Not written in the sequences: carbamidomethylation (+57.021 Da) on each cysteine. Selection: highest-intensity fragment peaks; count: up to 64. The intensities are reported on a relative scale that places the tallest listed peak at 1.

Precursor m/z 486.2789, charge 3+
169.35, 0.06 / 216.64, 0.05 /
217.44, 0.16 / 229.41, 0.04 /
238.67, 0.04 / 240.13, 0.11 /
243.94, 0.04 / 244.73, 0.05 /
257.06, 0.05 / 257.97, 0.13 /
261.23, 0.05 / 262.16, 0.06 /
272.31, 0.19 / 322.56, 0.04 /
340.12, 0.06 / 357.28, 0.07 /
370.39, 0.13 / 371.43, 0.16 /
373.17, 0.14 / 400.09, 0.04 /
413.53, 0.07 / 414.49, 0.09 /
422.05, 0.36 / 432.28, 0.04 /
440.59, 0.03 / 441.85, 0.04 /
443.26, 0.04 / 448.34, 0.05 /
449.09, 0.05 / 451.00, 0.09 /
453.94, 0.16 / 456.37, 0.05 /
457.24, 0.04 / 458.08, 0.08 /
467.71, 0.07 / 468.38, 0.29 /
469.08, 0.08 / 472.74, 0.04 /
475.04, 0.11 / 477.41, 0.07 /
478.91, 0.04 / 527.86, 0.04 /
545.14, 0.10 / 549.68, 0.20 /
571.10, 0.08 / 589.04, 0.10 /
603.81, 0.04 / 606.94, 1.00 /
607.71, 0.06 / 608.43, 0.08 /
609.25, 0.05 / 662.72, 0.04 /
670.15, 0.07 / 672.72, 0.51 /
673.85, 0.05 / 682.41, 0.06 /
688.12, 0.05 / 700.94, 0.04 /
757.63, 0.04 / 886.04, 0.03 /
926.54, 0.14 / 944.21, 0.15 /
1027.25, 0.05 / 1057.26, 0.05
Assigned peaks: 272.31 -> y2 +PR; 549.68 -> y9^2+; 606.94 -> y10^2+ +D; 672.72 -> y11^2+ +M; 472.74 -> b8^2+; 926.54 -> b8-18
Peptide call: LMDLVEKDIKPR, secure, 99%
Modifications: none | Formula: C64H113N17O19S | Calculated monoisotopic mass: 1455.8119 Da | Mass error: +2.0 ppm | Explained intensity: 31% | Bond coverage: 5 of 11 | From protein: Dihydroxy-acid dehydratase (ilvD, A0A2T5IPE6) | Protein positions: 238-249 | Measured neutral mass: 1455.815 Da | Residues the ladder does not order: L4-D8, I9-K10, P11-R12

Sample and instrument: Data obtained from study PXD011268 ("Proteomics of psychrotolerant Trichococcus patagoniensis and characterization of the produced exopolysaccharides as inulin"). Material from Trichococcus patagoniensis was analysed. Sample conditions: strain: DSM 18806T; material: cells; treatment: growth at 30 °C; extract: French press lysate, in-gel tryptic digest; fraction: gel slice b. The peptides come from proteins digested with trypsin. The instrument in this experiment was LTQ Orbitrap; ions were fragmented by CID. Fragment m/z values are accurate only to about 0.5.